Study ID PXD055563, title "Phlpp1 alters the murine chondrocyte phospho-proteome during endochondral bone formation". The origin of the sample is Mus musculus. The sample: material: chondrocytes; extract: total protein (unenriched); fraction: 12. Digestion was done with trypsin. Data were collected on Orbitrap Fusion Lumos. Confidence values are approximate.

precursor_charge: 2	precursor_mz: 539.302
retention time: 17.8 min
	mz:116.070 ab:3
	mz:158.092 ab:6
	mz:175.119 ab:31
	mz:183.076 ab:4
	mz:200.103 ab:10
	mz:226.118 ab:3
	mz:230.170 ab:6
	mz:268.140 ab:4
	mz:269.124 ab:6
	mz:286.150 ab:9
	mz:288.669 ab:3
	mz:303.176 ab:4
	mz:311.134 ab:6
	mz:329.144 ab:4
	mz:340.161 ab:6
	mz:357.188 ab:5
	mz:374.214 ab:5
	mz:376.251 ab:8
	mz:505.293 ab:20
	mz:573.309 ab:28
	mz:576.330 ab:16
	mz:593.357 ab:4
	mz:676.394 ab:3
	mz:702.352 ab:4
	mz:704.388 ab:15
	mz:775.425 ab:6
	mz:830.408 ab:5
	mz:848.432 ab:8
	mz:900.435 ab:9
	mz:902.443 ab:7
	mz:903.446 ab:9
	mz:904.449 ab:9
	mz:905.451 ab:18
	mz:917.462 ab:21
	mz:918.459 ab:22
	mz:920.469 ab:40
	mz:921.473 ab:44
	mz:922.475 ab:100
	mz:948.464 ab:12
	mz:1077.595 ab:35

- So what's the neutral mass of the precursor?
  In daltons, 1076.589, from (m/z − 1.00728) × 2.

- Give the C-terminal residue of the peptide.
  Arginine (R).

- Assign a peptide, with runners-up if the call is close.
  1. [+304.2071]-AEAQAQR | very strong

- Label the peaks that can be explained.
  y1-NH3 (158.092) | y1 (175.119) | y2-NH3 (286.150) | y2 (303.176) | internal-EAQ-H2O (311.134) | internal-EAQ (329.144) | y3-NH3 (357.188) | y3 (374.214) | b1 (376.251) | b2 (505.293) | y5 (573.309) | b3 (576.330) | a4 (676.394) | y6 (702.352) | b4 (704.388) | b5 (775.425) | precursor (1077.595)

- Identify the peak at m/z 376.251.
  The peak at m/z 376.251 is b1: the first residue (A), charge 1+.